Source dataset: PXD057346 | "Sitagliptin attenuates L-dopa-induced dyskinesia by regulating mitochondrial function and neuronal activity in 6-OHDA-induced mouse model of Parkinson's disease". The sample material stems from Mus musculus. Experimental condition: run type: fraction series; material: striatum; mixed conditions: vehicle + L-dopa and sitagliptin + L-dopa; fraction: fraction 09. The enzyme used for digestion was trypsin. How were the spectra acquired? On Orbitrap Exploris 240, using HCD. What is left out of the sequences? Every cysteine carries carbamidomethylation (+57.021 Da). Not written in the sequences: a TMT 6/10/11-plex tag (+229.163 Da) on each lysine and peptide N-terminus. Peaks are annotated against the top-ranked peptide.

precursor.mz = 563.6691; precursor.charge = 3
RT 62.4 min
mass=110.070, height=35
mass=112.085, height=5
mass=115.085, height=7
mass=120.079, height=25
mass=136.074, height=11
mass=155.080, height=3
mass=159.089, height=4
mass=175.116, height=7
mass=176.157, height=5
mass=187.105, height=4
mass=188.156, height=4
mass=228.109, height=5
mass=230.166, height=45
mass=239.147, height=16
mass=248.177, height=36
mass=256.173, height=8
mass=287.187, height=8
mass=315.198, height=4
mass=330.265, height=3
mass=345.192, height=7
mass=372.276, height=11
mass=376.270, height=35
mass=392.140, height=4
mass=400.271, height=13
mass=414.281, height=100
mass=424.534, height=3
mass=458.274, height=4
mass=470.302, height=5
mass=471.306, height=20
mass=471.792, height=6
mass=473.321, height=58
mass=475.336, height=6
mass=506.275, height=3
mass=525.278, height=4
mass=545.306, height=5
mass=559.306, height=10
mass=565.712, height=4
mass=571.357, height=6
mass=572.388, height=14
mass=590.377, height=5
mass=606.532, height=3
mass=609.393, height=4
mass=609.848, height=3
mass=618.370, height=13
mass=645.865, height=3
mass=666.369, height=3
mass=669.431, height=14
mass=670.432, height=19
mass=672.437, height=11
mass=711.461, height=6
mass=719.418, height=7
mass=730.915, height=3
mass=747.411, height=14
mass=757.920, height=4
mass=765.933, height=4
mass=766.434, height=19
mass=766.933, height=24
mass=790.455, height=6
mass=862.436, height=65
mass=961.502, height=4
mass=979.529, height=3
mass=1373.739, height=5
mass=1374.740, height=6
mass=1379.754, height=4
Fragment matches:
imm R-NH3: 112.085
imm F: 120.079
tag ion: 230.166
int VR: 256.173
b1: 287.187
a2: 372.276
y1: 376.270
int FED: 392.140
b2: 400.271
y5²⁺: 414.281
b3: 471.306
y6²⁺: 471.792
y2: 473.321
b8²⁺: 559.306
y3: 572.388
a4: 590.377
y8²⁺: 609.848
b4: 618.370
y4-NH3: 711.461
a5: 719.418
b5: 747.411
b6: 862.436
b7: 961.502
Leading candidate: GIAFEDVRVPK (0.99)
Monoisotopic mass: 1688.0027 Da | Mass error: -10.2 ppm | Intensity explained: 59% | Bond coverage: 10 of 10 | Organism: Mus musculus